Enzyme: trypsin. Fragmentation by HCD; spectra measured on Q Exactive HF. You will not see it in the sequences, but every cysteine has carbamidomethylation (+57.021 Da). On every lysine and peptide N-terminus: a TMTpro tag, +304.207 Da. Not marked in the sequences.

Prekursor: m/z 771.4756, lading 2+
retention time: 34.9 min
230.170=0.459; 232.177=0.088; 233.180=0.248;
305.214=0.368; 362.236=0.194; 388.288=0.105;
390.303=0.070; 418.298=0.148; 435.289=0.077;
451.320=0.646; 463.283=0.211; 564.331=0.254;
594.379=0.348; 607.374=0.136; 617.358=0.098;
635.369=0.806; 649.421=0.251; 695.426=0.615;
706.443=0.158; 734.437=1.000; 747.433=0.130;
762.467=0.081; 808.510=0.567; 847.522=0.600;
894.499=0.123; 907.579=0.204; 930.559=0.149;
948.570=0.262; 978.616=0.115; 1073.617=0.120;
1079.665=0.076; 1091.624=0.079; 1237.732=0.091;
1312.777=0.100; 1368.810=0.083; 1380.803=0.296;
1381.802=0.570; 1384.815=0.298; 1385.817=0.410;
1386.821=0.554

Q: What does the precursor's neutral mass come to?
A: In daltons, 1540.937, from (m/z − 1.00728) × 2.

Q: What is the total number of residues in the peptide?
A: Residues: 9.

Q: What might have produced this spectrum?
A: GTTAVLTE[Methyl]K, probability 90%

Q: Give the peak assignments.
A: tag ion at 305.214 | b1 at 362.236 | a2 at 435.289 | y1 at 451.320 | b2 at 463.283 | b3 at 564.331 | y2 at 594.379 | a4 at 607.374 | b4-18 at 617.358 | b4 at 635.369 | y3 at 695.426 | a5 at 706.443 | b5 at 734.437 | parent-18^2 at 762.467 | y4 at 808.510 | b6 at 847.522 | y5 at 907.579 | b7-18 at 930.559 | b7 at 948.570 | y6 at 978.616 | b8-18 at 1073.617 | y7 at 1079.665 | b8 at 1091.624

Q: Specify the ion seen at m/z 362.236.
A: For m/z 362.236, the assignment is b1: the first residue (G), charge 1+.

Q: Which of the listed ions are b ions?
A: b1, b2, b3, b4, b5, b6, b7 and b8.